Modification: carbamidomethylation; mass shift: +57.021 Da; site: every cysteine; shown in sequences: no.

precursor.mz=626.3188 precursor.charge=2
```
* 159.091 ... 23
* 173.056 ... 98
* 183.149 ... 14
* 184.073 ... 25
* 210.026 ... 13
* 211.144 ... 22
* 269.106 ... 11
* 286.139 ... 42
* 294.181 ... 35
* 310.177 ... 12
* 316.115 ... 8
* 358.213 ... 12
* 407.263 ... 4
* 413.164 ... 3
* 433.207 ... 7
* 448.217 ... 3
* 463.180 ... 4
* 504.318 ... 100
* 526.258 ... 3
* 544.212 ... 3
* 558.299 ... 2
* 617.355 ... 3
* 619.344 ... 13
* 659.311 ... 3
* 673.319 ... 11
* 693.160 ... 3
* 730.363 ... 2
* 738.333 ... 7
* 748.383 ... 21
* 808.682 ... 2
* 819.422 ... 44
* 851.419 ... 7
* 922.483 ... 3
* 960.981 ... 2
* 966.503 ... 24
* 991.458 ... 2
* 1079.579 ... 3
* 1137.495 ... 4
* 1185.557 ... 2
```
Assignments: 294.181 y2 | 407.263 y3 | 504.318 y4 | 619.344 y5 | 310.177 y5^2 | 748.383 y6 | 819.422 y7 | 966.503 y8 | 1079.579 y9 | 173.056 b1 | 286.139 b2 | 433.207 b3 | 183.149 int(PL-CO) | 211.144 int(PL) | 316.115 int(AED) | 358.213 int(PLF) | 413.164 int(AEDP) | 463.180 int(FAED)
Ranked matches: {"(+43.01)-ELFAEDPLFK": "90%"}
Chemical formula: C59H86N12O18
Theoretical neutral mass: 1250.6183 Da
Precursor error: +3.8 ppm
Protein: Fetuin B (fetub, A0A1S3KK24)
Residues whose order the peaks leave open: F9-K10

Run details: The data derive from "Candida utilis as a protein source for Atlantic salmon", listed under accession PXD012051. Sample source (organism): Salmo salar. Cleavage enzyme: trypsin. Instrument | Q Exactive.